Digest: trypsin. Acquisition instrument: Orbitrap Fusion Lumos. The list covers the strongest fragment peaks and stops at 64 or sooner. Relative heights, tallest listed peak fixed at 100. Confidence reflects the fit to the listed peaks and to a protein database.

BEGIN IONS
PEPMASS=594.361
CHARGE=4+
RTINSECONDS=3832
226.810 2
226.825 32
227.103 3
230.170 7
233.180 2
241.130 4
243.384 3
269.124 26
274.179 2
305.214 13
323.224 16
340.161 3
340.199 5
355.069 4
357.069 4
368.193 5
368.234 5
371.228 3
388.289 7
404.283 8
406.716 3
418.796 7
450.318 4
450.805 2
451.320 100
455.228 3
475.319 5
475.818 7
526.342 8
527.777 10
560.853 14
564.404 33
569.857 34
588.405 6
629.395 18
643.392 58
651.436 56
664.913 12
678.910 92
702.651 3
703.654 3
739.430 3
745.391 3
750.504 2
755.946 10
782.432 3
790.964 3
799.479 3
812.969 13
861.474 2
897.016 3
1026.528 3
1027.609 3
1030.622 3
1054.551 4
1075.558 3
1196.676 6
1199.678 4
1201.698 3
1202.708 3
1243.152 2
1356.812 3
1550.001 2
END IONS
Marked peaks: {"451.320": "y1 +K(tmtpro)", "564.404": "y2 +I", "651.436": "y3 +S", "750.504": "y4 +V", "404.283": "b1 +(tmtpro)-V", "418.796": "b2^2 +K(tmtpro)", "475.818": "b3^2 +N", "526.342": "b4^2 +T", "569.857": "b5^2 +S", "643.392": "b6^2 +F", "1356.812": "b7 +A", "678.910": "b7^2", "755.946": "b9^2 +PG", "812.969": "b10^2 +N", "560.853": "b5-18^2", "897.016": "b12-18^2", "269.124": "int PGN", "340.161": "int APGN", "368.193": "int PGNV", "455.228": "int PGNVS", "305.214": "tag ion"}
Candidates:
1. (tmtpro)-VK(tmtpro)NTSFAPGNVSIK(tmtpro) (almost certain, 99%)
Modifications: a TMTpro tag on the N-terminus, a TMTpro tag on K2 and a TMTpro tag on K14
Bond coverage: 12 of 13
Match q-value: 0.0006